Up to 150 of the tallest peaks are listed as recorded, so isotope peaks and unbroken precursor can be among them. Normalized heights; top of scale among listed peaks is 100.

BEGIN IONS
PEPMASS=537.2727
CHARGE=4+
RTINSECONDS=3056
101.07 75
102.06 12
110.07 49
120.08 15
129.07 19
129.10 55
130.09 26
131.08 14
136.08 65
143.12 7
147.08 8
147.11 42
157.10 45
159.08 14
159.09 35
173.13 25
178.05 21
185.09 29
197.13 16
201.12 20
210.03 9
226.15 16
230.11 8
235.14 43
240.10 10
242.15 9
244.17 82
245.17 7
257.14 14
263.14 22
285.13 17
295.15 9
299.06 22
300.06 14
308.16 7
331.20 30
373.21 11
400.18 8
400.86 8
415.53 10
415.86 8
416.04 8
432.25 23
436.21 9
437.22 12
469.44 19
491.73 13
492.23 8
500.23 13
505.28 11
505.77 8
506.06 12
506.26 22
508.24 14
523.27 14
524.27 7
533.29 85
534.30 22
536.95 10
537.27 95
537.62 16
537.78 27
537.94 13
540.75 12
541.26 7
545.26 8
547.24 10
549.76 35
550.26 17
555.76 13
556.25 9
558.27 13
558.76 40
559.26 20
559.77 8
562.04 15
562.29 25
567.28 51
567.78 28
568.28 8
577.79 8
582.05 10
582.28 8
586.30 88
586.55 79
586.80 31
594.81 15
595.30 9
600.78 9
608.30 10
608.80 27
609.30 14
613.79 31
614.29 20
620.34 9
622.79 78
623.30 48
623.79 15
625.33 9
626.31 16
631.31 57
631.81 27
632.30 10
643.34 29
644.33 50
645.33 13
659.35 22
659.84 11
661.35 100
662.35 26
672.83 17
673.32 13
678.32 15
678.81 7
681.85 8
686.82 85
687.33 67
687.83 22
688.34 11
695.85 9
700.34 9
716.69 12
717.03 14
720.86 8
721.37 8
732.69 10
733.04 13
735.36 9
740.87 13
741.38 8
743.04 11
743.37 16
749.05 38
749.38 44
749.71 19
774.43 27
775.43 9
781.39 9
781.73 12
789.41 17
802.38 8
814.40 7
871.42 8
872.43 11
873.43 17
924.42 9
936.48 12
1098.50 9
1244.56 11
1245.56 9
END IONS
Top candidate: VYWHREGSTQQLQTTSPK (near certain)
Formula: C94H144N28O30
Precursor error: +0.6 ppm
Bonds covered: 12 of 17
Observed mass: 2145.062 Da
Stretches of unproven order: V1-Y2, W3-E6, G7-S8
Fragment matches: imm Q = 101.07 | imm E = 102.06 | imm H = 110.07 | y1-H2O = 129.10 | y1-NH3 = 130.09 | imm Y = 136.08 | y1 = 147.11 | y3-H2O^2+ = 157.10 | imm W = 159.09 | internal SP = 185.09 | y2-H2O = 226.15 | internal TQ = 230.11 | a2 = 235.14 | internal QL = 242.15 | y2 = 244.17 | y2 isotope = 245.17 | b2 = 263.14 | y3 = 331.20 | b10^3+ = 415.53 | b10^3+ isotope = 415.86 | y4 = 432.25 | b6^2+ = 436.21 | b8^2+ = 508.24 | y5 = 533.29 | y5 isotope = 534.30 | precursor^4+ = 537.27 | b9-H2O^2+ = 549.76 | b9-H2O^2+ isotope = 550.26 | b9^2+ = 558.76 | b9^2+ isotope = 559.26 | b9^2+ 2nd isotope = 559.77 | b10-H2O^2+ = 613.79 | b10-H2O^2+ isotope = 614.29 | b10^2+ = 622.79 | b10^2+ isotope = 623.30 | b10^2+ 2nd isotope = 623.79 | y6-H2O = 643.34 | y6-NH3 = 644.33 | y6-NH3 isotope = 645.33 | y6 = 661.35 | y6 isotope = 662.35 | b11^2+ = 686.82 | b11^2+ isotope = 687.33 | b11^2+ 2nd isotope = 687.83 | y7 = 774.43 | b6 = 871.42

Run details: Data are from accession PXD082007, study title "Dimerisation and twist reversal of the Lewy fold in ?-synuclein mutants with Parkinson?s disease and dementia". Sample from Homo sapiens. Experimental condition: material: brain; extract: sarkosyl-insoluble fraction; method: label-free LC-MS/MS, Q Exactive Plus. For digestion, trypsin was used. The method of fragmentation was HCD.